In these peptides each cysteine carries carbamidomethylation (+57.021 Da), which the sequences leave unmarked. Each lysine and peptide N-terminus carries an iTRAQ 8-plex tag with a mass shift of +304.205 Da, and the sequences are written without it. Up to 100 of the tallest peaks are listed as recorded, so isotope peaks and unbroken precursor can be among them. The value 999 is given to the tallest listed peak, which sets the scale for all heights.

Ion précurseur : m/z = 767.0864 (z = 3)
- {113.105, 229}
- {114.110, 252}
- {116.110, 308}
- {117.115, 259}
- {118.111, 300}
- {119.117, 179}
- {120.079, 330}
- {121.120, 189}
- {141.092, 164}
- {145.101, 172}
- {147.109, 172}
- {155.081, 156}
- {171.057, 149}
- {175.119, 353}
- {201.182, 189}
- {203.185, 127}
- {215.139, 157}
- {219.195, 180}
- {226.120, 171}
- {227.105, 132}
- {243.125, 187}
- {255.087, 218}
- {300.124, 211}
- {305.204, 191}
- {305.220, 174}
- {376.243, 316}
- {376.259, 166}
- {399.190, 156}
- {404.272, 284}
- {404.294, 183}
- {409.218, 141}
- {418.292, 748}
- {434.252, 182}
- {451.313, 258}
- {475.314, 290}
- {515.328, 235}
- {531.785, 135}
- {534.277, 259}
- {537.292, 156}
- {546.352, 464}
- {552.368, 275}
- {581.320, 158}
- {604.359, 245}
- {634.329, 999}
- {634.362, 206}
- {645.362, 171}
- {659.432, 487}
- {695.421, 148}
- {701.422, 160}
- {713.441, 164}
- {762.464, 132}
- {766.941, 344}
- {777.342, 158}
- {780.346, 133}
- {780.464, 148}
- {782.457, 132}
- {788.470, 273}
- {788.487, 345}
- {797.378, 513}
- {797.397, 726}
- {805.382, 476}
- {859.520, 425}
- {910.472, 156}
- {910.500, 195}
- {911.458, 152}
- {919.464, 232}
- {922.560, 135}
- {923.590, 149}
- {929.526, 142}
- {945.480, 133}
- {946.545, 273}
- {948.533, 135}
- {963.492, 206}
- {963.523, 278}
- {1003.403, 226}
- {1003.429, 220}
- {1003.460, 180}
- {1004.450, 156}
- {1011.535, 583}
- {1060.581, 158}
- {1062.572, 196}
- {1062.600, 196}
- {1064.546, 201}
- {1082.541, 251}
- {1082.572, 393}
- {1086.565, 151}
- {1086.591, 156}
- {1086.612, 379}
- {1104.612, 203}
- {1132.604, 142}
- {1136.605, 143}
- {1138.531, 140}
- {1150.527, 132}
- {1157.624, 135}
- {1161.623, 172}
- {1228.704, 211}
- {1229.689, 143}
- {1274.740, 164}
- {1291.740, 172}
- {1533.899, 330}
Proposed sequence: VAALEASGTLATLYPGAFSR (very high)
Mods: only the fixed ones
Monoisotopic mass: 2298.2527 Da
Precursor mass error: -6.6 ppm
Share of listed intensity explained: 36%
Assignments: {"175.119": "y1", "409.218": "y3", "634.329": "y6", "797.397": "y7", "910.472": "y8", "1011.535": "y9", "1082.572": "y10", "404.272": "b1", "475.314": "b2", "546.352": "b3", "659.432": "b4", "788.487": "b5", "859.520": "b6", "946.545": "b7", "1104.612": "b9", "1064.546": "y10-H2O", "1086.612": "b9-H2O", "226.120": "PGA internal", "113.105": "tag reporter", "114.110": "tag reporter", "116.110": "tag reporter", "117.115": "tag reporter", "118.111": "tag reporter", "119.117": "tag reporter", "121.120": "tag reporter"}

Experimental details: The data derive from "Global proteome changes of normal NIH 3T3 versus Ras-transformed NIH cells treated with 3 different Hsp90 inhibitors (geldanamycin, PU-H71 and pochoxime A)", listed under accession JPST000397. The sample derives from Mus musculus. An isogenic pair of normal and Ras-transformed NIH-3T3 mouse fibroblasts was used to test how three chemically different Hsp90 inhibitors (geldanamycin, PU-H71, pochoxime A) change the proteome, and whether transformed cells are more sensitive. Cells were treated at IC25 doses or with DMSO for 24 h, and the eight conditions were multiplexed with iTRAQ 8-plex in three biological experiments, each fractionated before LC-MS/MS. Sample details: material: cultured fibroblast cells; time: 24 h treatment; medium: DMEM with 10% fetal bovine serum; mixed in run: normal NIH-3T3 and Ras-transformed NIH-3T3 cells treated with vehicle (DMSO), geldanamycin, PU-H71 or pochoxime A. The protease used was trypsin. Instrument for these spectra: TripleTOF 5600.